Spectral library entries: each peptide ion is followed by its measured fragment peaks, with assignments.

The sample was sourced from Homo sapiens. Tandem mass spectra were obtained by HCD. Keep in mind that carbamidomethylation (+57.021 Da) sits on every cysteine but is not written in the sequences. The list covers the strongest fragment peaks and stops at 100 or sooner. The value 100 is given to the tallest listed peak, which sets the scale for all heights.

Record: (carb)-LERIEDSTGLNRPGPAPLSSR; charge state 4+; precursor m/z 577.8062
120.081	2	?
125.071	4	?
129.103	3	a1
143.082	2	?
143.118	3	?
153.066	4	?
159.076	2	int(TG)
171.076	4	?
175.119	5	y1
183.149	6	int(PL-28)
185.056	3	int(DS-18)
199.180	3	?
203.066	2	int(DS)
207.113	3	?
211.145	3	int(PL)
215.139	3	int(IE-28)
227.066	5	int(ED-18)
231.097	3	?
240.134	4	?
243.134	4	int(IE)
245.077	4	int(ED)
262.150	2	y2
268.093	2	?
271.154	2	int(NR)
280.163	26	y5(2+)
296.088	2	?
314.098	2	?
349.183	22	y3
355.070	10	?
358.161	5	int(IED)
382.215	3	?
424.230	24	b3-18
434.711	3	b7-18(2+)
441.255	4	int(GLNR)
453.226	3	?
462.270	16	y4
467.224	6	?
474.932	2	y14(3+)
476.229	6	?
491.937	3	?
492.269	4	?
495.736	3	?
504.742	3	?
509.322	5	?
514.260	3	int(RIED)
519.297	3	y10(2+)
537.314	29	b4-18
539.314	2	?
542.298	3	y5-17
559.320	65	y5
559.796	2	?
560.047	2	?
564.299	12	?
564.547	12	?
564.799	12	?
565.313	3	?
565.955	3	?
568.803	3	?
569.050	2	?
569.298	2	?
593.317	6	?
630.356	4	y6
632.859	24	y12(2+)
661.370	100	y13(2+)
666.358	21	b5-18
670.360	2	?
684.367	12	b5
706.399	2	?
711.894	20	y14(2+)
727.395	2	?
737.400	7	?
737.900	7	?
748.345	2	?
754.887	4	?
755.403	8	y15(2+)
763.424	6	?
764.395	6	?
773.390	4	?
781.384	36	b6-18
791.399	3	b14(2+)
795.406	3	?
799.395	10	b6
812.922	5	y16(2+)
848.431	4	?
848.931	5	?
850.406	14	?
852.438	4	?
857.434	3	?
861.449	2	?
866.442	8	b16-18(2+)
868.416	18	b7-18
875.447	4	b16(2+)
881.483	10	y9
886.428	7	b7
924.452	2	?
951.459	3	?
969.464	5	b8-18
1008.475	2	?
1026.481	8	b9-18
1044.504	4	b9
Posterior probability: 0.99

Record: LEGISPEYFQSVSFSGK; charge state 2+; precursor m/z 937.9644
120.082	2	Imm-F
129.103	3	y1-18
136.077	2	Imm-Y
143.118	14	int(GI-28)
147.114	3	y1
148.061	1	?
171.113	7	int(GI)
173.092	2	?
173.129	3	int(IS-28)
175.120	3	?
179.611	1	?
185.093	3	int(SP)
187.072	7	int(EG)
199.108	3	int(PE-28)
201.124	9	int(IS)
204.135	9	y2
215.140	28	a2
227.103	8	int(PE)
228.134	2	?
229.121	2	?
235.112	1	?
240.134	2	int(GIS-18)
243.135	46	b2
244.161	1	?
249.124	2	?
251.104	3	?
254.152	3	?
258.145	20	int(GIS)
266.486	1	?
266.525	1	?
272.169	3	?
282.144	3	b3-18
291.167	16	y3
298.383	1	?
300.156	76	b3
312.156	2	?
314.136	4	int(SPE)
342.166	7	?
351.167	6	?
367.234	2	?
369.179	24	?
385.246	39	a4
387.189	23	int(EGIS)
390.166	10	int(PEY)
413.240	8	b4
438.237	10	y4
454.266	3	?
455.254	3	?
463.375	2	?
472.279	10	a5
477.199	3	int(SPEY)
482.263	9	b5-18
496.998	2	?
500.277	13	b5
514.245	2	?
525.269	34	y5
537.236	3	int(PEYF)
624.345	3	?
665.291	8	int(PEYFQ)
688.333	25	y12(2+)
711.371	24	y7
715.716	2	?
731.848	18	y13(2+)
732.348	20	y13(2+) M+1
740.776	2	?
749.899	2	?
752.340	4	?
792.357	3	?
802.016	2	?
822.401	8	y8-17
833.393	2	?
839.427	18	y8
920.428	2	?
921.436	3	?
929.959	3	?
986.495	26	y9
1025.436	3	?
1034.527	2	?
1062.872	2	?
1149.557	23	y10
1233.598	2	?
1240.503	3	?
1278.603	8	y11
1279.625	6	?
1357.655	7	y12-18
1358.678	3	?
1375.659	98	y12
1376.659	100	y12 M+1
1445.674	3	y13-17
1462.692	67	y13
1463.690	69	y13 M+1
1632.797	9	y15
Posterior probability: 0.99

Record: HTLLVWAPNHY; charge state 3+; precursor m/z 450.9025
110.071	55	Imm-H
120.081	5	?
129.102	6	?
130.065	49	?
130.086	3	?
132.081	9	?
136.076	6	Imm-Y
138.066	4	?
141.102	3	?
147.113	2	?
156.077	5	?
158.096	6	?
159.091	100	Imm-W
166.097	2	?
169.076	4	?
170.060	9	?
182.081	3	y1
185.107	2	?
187.086	26	?
195.076	4	?
195.089	3	?
211.119	2	a2
212.102	4	int(PN)
213.101	5	?
215.139	4	int(TL)
221.102	4	b2-18
229.131	4	?
230.129	8	int(WA-28)
235.082	6	?
237.120	4	?
239.113	43	b2
241.097	4	?
252.108	10	int(NH)
258.123	6	int(WA)
265.621	20	y4(2+)
273.135	2	?
280.104	6	?
286.155	3	int(VW)
290.161	15	?
301.129	10	y2-18
304.138	4	?
306.193	3	?
308.171	7	?
316.176	5	?
317.188	3	?
319.139	52	y2
328.223	4	int(TLL)
329.122	4	?
331.152	4	?
332.133	7	?
334.187	7	b3-18
338.182	3	?
349.161	23	int(PNH)
352.197	30	b3
367.172	7	?
381.117	3	?
385.665	5	y6-17(2+)
392.203	4	?
399.128	4	?
416.155	7	y3-17
419.278	5	?
420.198	6	int(APNH)
433.183	16	y3
433.254	3	?
437.286	14	a4
438.210	3	?
443.166	20	?
447.271	11	b4-18
453.276	2	?
465.281	72	b4
480.254	2	?
492.767	3	?
495.197	6	?
507.779	3	b9-18(2+)
512.224	13	y4-18
513.210	26	y4-17
518.344	4	?
519.337	4	?
528.288	3	?
530.235	64	y4
536.356	14	a5
546.339	17	b5-18
554.823	3	?
555.328	3	?
564.349	53	b5
584.246	4	y5-17
601.272	29	y5
615.361	2	?
621.366	2	?
633.369	5	?
635.377	3	?
674.401	3	?
692.407	4	?
706.437	4	?
722.433	3	a6
732.415	4	b6-18
750.428	9	b6
750.875	3	?
770.325	3	y6-17
787.350	11	y6
Posterior probability: 0.99